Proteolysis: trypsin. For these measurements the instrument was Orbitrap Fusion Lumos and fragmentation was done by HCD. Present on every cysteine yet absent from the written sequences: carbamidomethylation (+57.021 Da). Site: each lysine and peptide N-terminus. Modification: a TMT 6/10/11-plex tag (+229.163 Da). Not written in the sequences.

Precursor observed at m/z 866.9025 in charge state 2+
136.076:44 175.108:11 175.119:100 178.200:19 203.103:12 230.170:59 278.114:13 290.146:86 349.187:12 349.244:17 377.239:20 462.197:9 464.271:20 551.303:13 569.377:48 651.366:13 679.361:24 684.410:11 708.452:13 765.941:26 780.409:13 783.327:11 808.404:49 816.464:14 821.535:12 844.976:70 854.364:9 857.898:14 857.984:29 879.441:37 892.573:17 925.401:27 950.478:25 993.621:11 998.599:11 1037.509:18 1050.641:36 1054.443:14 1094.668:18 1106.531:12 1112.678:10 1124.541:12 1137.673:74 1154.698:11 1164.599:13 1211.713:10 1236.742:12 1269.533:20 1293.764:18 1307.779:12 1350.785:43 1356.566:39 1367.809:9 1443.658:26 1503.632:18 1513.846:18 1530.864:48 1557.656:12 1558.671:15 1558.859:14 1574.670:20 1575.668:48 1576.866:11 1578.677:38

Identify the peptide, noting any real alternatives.
FSSQEAASSFGDDR
Match probability: 99%

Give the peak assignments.
y1 175.119, cleaved tag 230.170, y2 290.146, a1 349.244, b1 377.239, y4 462.197, b2 464.271, b3 551.303, a4 651.366, b4 679.361, a5 780.409, y7 783.327, b5 808.404, y8 854.364, precursor-H2O++ 857.898, b6 879.441, y9 925.401, b7 950.478, b8 1037.509, y10 1054.443, b9-H2O 1106.531, b9 1124.541, y12 1269.533, y13 1356.566, b12 1443.658

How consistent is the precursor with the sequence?
That is an error of +0.1 ppm, since the calculated m/z is 866.9024.

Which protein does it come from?
Propionyl-CoA carboxylase alpha chain, mitochondrial (Pcca, Q91ZA3), residues 240 to 253.